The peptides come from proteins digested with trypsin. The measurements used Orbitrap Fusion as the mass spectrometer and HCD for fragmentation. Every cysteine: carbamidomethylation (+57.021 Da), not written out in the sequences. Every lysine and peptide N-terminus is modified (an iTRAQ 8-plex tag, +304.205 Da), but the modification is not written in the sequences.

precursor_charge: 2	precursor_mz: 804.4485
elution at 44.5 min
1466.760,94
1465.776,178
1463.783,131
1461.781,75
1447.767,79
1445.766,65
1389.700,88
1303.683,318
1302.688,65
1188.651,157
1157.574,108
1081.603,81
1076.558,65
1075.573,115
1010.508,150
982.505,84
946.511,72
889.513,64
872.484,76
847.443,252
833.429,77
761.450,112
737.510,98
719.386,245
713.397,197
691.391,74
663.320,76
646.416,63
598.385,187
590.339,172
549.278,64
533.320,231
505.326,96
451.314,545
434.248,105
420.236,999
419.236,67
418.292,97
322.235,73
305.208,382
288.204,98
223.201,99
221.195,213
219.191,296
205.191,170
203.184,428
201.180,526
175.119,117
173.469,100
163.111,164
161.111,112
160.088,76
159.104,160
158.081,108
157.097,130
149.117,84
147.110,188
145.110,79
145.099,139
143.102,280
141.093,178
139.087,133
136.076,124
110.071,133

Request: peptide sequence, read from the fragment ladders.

The 2+ precursor ion, m/z 804.4485, has neutral mass 1606.882 Da.

y series (read from the C-terminus; start 19.018, water plus a proton):
y1 451.314: +432.296 = K(+304.21)
y2 598.385: +147.071 = F
y3 761.450: +163.065 = Y
y4 889.513: +128.063 = Q
y ion 1075.573: +186.060 = maybe W, or A + D, or E + G; order not shown
y ion 1188.651: +113.078 = L/I
Delta (MH+ - last y): 419.24 = D with the terminal +304.21

b ions in order from the N-terminus, measured from a proton (1.007):
b1 420.236: +419.229 = D with the terminal +304.21
b2 533.320: +113.084 = L/I
b3 590.339: +57.019 = G
b4 719.386: +129.047 = E
b5 847.443: +128.057 = Q
b6 1010.508: +163.065 = Y
b7 1157.574: +147.066 = F
The last b ion falls 432.31 short of MH+ minus water, which corresponds to K(+304.21)

The peptide that matches is DLGEQYFK, with a calculated mass of 1606.882 Da. The mass differences alone cannot distinguish L from I.

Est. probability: 99%
Interpreted peaks:
136.076,imm(Y)
420.236,b1
451.314,y1
505.326,a2
533.320,b2
590.339,b3
598.385,y2
691.391,a4
719.386,b4
761.450,y3
847.443,b5
872.484,y4-NH3
889.513,y4
982.505,a6
1010.508,b6
1075.573,y6
1157.574,b7
1188.651,y7